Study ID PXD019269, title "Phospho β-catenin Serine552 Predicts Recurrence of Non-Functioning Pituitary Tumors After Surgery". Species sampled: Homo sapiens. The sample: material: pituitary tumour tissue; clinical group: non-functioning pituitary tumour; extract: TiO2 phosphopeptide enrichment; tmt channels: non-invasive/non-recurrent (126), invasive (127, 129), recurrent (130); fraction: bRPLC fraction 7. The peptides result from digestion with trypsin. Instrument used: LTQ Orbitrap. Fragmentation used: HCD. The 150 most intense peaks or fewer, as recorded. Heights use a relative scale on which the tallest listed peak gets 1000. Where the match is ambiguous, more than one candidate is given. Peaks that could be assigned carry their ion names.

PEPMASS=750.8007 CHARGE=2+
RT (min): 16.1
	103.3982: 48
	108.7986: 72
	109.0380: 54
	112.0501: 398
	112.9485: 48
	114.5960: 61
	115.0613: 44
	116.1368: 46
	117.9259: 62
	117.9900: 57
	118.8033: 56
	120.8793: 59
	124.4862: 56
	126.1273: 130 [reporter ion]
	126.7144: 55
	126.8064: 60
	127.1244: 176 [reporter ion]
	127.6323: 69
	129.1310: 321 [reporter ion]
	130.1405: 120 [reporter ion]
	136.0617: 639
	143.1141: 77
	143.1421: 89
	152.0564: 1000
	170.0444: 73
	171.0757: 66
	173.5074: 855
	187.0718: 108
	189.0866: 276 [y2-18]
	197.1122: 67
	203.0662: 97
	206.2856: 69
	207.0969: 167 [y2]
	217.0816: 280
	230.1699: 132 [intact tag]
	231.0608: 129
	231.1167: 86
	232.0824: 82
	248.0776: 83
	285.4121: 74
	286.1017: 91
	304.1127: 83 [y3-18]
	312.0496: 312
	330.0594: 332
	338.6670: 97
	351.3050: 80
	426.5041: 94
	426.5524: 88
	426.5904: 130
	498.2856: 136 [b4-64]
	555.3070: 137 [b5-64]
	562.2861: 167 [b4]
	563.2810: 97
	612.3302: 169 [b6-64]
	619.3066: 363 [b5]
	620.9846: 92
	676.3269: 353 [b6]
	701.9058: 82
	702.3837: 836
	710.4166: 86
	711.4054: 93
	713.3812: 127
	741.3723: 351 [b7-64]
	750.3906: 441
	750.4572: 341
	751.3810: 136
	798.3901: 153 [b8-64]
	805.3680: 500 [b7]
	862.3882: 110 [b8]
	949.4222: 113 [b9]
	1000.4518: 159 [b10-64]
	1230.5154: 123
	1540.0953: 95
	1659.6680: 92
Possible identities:
1. [TMT6plex]-M[Oxidation]GGAGGEGSDDDTS (prob. 0.99)
Modified residues: a TMT 6/10/11-plex tag on the N-terminus and oxidation on M1
Molecular formula: C53[13C]4H90N15[15N]O29S
Theoretical neutral mass: 1499.5885 Da
Precursor error: -1.1 ppm
Explained intensity: 31%
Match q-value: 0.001
Source protein: START domain-containing protein 10 (STARD10, Q9Y365)
Position in protein: 276-289
Protein's organism: Homo sapiens
Neutral mass: 1499.587 Da
Residues whose order the peaks leave open: M1-A4, T13-S14